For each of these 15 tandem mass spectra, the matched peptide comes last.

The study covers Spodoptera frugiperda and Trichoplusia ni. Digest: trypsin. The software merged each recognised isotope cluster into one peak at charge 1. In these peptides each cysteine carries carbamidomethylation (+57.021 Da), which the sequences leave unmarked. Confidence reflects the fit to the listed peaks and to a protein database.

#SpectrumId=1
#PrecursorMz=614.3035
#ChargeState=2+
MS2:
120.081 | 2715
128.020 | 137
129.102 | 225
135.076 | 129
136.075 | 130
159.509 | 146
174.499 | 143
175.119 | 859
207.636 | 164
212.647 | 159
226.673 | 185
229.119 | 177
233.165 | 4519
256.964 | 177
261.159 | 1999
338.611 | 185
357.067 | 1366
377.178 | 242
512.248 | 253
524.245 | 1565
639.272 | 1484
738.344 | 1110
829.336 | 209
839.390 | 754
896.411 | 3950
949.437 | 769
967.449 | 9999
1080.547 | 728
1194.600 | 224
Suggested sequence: FLAGTVDFSDR - 0.99
Fragment annotation:
mz,ion
120.08,imm. F
175.12,y1
233.17,a2
261.16,b2
377.18,y3
524.25,y4
639.27,y5
738.34,y6
839.39,y7
896.41,y8
949.44,y9-H2O
967.45,y9

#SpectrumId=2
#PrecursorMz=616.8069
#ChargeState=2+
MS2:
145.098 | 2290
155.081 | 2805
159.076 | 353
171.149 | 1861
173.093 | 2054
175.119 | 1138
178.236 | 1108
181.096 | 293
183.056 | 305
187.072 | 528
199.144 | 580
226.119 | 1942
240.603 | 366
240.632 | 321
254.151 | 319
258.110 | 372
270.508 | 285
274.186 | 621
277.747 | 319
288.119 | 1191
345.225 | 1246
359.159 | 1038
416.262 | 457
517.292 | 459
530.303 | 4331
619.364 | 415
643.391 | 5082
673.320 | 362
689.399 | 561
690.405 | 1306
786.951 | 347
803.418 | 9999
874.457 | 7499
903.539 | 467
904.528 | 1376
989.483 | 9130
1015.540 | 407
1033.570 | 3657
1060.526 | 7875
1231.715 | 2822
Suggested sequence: ATADACLNAAVR - 0.99
Fragment annotation:
mz,ion
145.10,a2
155.08,b2-H2O
159.08,int AD-CO
173.09,b2
175.12,y1
187.07,int AD
226.12,b3-H2O
258.11,int ADA
274.19,y2
288.12,int TAD
345.23,y3
359.16,b4
416.26,y4
530.30,y5
643.39,y6
803.42,y7
874.46,y8
989.48,y9
1060.53,y10

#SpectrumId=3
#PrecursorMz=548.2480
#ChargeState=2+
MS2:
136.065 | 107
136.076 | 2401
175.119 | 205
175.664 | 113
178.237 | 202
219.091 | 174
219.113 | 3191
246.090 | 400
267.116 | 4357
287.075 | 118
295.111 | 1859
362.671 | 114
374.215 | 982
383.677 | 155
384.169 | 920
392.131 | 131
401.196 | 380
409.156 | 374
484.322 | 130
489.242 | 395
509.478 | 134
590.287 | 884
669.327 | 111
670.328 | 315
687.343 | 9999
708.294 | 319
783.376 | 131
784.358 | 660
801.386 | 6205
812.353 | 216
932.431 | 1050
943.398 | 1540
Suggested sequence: YMNPTDQAR - 0.99
Fragment annotation:
mz,ion
136.08,imm. Y
175.12,y1
246.09,int MN
267.12,a2
295.11,b2
374.22,y3
392.13,b3-NH3
401.20,y7^2
409.16,b3
489.24,y4
590.29,y5
669.33,y6-H2O
687.34,y6
783.38,y7-H2O
784.36,y7-NH3
801.39,y7
932.43,y8

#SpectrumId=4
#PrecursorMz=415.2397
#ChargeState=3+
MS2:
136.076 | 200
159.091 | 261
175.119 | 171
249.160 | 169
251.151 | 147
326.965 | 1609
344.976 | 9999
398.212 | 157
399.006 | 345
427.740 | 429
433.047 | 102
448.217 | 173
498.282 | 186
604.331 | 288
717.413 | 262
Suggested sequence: IYIHILTEGGK - 0.90
Fragment annotation:
mz,ion
136.08,imm. Y
249.16,a2
427.74,y8^2
604.33,y6
717.41,y7

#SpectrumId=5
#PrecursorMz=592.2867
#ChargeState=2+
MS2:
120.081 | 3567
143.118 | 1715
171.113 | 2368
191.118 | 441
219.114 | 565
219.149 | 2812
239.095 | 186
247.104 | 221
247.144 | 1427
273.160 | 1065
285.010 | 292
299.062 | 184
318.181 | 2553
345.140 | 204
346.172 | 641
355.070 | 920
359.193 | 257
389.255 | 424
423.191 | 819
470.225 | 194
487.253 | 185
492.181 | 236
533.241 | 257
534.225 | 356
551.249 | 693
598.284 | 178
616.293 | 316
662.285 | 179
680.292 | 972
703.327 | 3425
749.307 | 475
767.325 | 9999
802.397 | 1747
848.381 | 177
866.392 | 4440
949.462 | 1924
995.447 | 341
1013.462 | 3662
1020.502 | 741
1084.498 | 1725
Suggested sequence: VAFVSEQM(ox)EK - 0.99
Fragment annotation:
mz,ion
120.08,imm. F
143.12,a2
171.11,b2
191.12,int AF-CO
219.11,int AF
219.15,int FV-CO
247.14,int FV
318.18,b3
345.14,int SEQ
359.19,y3-CH4SO
423.19,y3
487.25,y4-CH4SO
533.24,y4-H2O
534.23,y4-NH3
551.25,y4
616.29,y5-CH4SO
662.29,y5-H2O
680.29,y5
703.33,y6-CH4SO
749.31,y6-H2O
767.33,y6
802.40,y7-CH4SO
848.38,y7-H2O
866.39,y7
949.46,y8-CH4SO
995.45,y8-H2O
1013.46,y8
1020.50,y9-CH4SO
1084.50,y9

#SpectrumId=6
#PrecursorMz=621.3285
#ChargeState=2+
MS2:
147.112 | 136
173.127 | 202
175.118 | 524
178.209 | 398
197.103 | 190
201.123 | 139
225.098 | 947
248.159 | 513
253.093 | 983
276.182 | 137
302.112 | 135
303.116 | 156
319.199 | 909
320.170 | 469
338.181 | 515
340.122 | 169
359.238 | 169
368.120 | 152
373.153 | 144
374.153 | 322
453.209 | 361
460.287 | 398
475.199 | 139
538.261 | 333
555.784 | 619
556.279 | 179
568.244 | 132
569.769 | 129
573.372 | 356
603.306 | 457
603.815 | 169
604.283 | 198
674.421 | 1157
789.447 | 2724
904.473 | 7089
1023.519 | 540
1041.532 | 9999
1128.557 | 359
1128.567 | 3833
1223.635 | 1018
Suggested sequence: LSHDDTLTAIR - 0.99
Fragment annotation:
mz,ion
173.13,a2
175.12,y1
197.10,int SH-CO
201.12,b2
225.10,int SH
253.09,int HD
320.17,b3-H2O
338.18,b3
359.24,y3
368.12,int HDD
453.21,b4
460.29,y4
555.78,y10-H2O^2
556.28,y10-NH3^2
568.24,b5
573.37,y5
674.42,y6
789.45,y7
904.47,y8
1023.52,y9-H2O
1041.53,y9
1128.57,y10

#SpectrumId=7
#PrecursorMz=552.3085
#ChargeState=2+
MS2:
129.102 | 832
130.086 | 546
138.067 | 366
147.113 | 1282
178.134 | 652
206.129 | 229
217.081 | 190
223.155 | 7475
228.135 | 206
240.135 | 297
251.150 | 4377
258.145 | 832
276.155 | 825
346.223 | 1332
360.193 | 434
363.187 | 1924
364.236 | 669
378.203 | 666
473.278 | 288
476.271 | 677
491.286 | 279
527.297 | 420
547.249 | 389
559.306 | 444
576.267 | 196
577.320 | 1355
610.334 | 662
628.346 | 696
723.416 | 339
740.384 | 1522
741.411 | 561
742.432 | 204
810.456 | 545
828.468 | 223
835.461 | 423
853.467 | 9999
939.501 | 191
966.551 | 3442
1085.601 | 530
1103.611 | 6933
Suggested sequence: HILYTLSEK - 0.99
Fragment annotation:
mz,ion
129.10,y1-H2O
130.09,y1-NH3
147.11,y1
217.08,int SE
223.16,a2
251.15,b2
258.15,y2-H2O
276.16,y2
346.22,b3-H2O
360.19,int LYT-H2O
363.19,y3
364.24,b3
378.20,int LYT
476.27,y4
491.29,int ILYT
527.30,b4
559.31,y5-H2O
577.32,y5
610.33,b5-H2O
628.35,b5
723.42,b6-H2O
740.38,y6
810.46,b7-H2O
828.47,b7
835.46,y7-H2O
853.47,y7
939.50,b8-H2O
966.55,y8
1103.61,parent

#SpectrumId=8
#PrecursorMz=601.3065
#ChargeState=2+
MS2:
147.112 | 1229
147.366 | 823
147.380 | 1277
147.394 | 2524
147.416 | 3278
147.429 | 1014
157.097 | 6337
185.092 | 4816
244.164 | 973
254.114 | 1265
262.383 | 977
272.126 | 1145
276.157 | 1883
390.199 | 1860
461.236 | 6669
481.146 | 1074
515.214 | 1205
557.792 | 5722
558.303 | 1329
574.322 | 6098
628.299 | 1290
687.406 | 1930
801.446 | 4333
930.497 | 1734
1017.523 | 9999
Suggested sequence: SPSENLIANEK - 0.99
Fragment annotation:
mz,ion
147.11,y1
157.10,a2
185.09,b2
254.11,b3-H2O
272.13,b3
276.16,y2
390.20,y3
461.24,y4
515.21,b5
557.79,y10^2
574.32,y5
628.30,b6
687.41,y6
801.45,y7
930.50,y8
1017.52,y9

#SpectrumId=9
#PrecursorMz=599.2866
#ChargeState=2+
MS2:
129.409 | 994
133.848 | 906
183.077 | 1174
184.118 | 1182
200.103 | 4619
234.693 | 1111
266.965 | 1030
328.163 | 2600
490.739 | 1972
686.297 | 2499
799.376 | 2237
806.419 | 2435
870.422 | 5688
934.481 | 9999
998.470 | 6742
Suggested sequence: AQQAINM(ox)SYR - 0.90
Fragment annotation:
mz,ion
183.08,b2-NH3
200.10,b2
328.16,b3
490.74,y8-H2O^2
686.30,y5
799.38,y6
806.42,y7-CH4SO
870.42,y7
934.48,y8-CH4SO
998.47,y8

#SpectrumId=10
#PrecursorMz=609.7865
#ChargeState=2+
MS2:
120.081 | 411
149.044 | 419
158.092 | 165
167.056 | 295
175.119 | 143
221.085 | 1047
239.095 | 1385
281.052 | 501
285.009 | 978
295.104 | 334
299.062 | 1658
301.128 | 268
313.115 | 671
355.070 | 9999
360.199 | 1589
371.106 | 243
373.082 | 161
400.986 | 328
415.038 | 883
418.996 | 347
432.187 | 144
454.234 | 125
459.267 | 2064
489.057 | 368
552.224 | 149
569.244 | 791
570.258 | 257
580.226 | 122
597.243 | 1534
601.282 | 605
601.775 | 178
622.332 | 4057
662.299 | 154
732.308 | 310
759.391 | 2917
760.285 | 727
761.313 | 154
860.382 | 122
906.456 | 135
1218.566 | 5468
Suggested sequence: (pyro)-QSNFHYVGAGR - 0.99
Fragment annotation:
mz,ion
120.08,imm. F
158.09,y1-NH3
175.12,y1
295.10,b3-H2O
313.12,b3
360.20,y4
459.27,y5
569.24,a5
597.24,b5
622.33,y6
759.39,y7
906.46,y8
1218.57,parent

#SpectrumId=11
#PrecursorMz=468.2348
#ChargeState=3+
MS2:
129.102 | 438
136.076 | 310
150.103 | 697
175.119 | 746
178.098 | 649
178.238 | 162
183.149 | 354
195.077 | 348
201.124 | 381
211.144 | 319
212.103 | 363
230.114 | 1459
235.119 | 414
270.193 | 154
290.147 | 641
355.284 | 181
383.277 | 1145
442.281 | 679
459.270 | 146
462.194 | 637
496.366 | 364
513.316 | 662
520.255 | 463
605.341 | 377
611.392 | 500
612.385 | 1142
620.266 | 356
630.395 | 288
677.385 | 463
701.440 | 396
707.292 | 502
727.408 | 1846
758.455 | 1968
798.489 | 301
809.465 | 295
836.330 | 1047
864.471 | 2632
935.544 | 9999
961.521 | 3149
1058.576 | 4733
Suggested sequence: RLLIDGDGTGDDR - 0.90
Fragment annotation:
mz,ion
175.12,y1
270.19,b2
290.15,y2
355.28,a3
383.28,b3
462.19,y4
496.37,b4
611.39,b5
620.27,y6

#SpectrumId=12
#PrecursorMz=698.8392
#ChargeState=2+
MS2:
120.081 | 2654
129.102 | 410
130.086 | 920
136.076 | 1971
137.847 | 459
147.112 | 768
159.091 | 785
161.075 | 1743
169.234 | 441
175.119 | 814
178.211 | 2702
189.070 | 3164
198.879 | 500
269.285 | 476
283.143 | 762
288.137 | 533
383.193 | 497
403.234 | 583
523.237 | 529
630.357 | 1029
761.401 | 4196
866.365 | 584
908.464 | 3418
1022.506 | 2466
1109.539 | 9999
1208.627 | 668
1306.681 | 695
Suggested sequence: GMVSNFMNIVER - 0.99
Fragment annotation:
mz,ion
120.08,imm. F
161.08,a2
175.12,y1
189.07,b2
288.14,b3
403.23,y3
630.36,y5
761.40,y6
908.46,y7
1022.51,y8
1109.54,y9
1208.63,y10

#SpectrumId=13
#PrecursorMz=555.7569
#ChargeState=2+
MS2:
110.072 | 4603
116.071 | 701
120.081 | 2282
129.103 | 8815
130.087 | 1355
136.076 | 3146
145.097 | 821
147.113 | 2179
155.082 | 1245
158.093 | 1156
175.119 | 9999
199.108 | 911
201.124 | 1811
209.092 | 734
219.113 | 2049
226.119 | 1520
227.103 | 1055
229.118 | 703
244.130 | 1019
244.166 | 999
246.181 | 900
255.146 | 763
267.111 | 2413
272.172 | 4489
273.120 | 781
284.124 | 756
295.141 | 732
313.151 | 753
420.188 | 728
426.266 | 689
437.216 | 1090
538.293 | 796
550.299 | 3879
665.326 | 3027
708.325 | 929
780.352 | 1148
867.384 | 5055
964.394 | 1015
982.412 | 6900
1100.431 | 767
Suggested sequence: KDSDDLFDR - 0.99
Fragment annotation:
mz,ion
120.08,imm. F
158.09,y1-NH3
175.12,y1
201.12,int DL-CO
226.12,b2-H2O
227.10,b2-NH3
229.12,int DL
244.13,b2
273.12,y2-NH3
313.15,b3-H2O
420.19,y3-NH3
437.22,y3
550.30,y4
665.33,y5
780.35,y6
867.38,y7
964.39,y8-H2O
982.41,y8

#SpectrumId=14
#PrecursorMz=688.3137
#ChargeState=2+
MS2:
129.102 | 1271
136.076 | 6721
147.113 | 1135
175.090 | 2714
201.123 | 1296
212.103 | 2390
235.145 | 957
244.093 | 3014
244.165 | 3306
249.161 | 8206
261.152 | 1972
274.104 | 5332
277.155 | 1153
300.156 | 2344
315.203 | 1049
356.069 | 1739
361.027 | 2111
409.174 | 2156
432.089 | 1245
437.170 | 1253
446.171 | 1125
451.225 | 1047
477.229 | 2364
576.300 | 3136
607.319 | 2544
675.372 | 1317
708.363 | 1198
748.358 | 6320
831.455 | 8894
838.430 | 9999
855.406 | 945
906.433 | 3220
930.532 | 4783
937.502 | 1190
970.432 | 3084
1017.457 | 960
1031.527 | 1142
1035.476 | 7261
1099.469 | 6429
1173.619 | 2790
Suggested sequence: YIEDM(ox)TGVFER - 0.99
Fragment annotation:
mz,ion
136.08,imm. Y
249.16,a2
277.16,b2
451.23,y3
607.32,y5
708.36,y6
855.41,y7
906.43,y8-CH4SO
970.43,y8
1035.48,y9-CH4SO
1099.47,y9

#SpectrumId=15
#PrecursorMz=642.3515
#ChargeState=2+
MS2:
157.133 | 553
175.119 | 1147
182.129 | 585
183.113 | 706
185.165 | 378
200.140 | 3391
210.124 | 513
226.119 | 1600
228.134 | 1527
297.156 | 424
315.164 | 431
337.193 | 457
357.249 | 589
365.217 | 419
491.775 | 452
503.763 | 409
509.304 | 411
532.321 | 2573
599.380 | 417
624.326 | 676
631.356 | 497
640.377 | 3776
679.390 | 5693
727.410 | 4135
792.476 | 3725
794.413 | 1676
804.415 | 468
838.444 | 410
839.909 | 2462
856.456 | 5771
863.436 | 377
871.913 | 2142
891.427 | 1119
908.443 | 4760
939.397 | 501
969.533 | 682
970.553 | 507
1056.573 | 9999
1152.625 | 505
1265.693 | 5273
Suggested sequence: QVSIESPGPTLR - 0.99
Fragment annotation:
mz,ion
175.12,y1
200.14,a2
210.12,b2-H2O
228.13,b2
297.16,b3-H2O
315.16,b3
640.38,y6
727.41,y7
838.44,y8-H2O
856.46,y8
969.53,y9
1056.57,y10